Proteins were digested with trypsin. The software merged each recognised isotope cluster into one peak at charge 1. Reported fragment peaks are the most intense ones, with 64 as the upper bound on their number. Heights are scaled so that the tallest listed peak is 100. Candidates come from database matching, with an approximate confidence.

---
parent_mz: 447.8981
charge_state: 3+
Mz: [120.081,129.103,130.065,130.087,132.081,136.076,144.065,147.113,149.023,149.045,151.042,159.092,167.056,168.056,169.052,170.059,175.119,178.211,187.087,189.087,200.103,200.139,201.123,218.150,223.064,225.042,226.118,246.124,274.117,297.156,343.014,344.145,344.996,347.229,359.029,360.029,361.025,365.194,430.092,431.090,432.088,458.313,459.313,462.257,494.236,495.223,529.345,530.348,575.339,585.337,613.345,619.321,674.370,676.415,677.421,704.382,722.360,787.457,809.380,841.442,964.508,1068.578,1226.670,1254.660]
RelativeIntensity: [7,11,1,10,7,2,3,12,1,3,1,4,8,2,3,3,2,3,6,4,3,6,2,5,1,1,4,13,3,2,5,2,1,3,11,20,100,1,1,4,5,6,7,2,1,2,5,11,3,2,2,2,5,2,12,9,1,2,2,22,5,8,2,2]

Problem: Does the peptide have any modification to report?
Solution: Negative.

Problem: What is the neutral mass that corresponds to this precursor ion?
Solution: It is 1340.672 Da, since (m/z − 1.00728) × 3 gives that value.

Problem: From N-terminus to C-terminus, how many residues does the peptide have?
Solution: Its length is 11 residues.

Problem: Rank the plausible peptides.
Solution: SWNLHEIDSIK [99%]

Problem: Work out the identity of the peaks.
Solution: 129.103: y1-H2O | 130.087: y1-NH3 | 147.113: y1 | 159.092: imm(W) | 246.124: a2 | 274.117: b2 | 347.229: y3 | 365.194: int(NLH) | 462.257: y4 | 494.236: int(NLHE) | 495.223: int(HEID) | 575.339: y5 | 619.321: y10-NH3++ | 704.382: y6 | 841.442: y7 | 1068.578: y9 | 1254.660: y10

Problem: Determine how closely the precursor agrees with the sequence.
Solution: The mass error is 0.0 ppm, as the calculated m/z is 447.8981.

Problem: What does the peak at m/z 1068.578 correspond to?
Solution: For m/z 1068.578, the assignment is y9: the last 9 residues (NLHEIDSIK), charge 1+.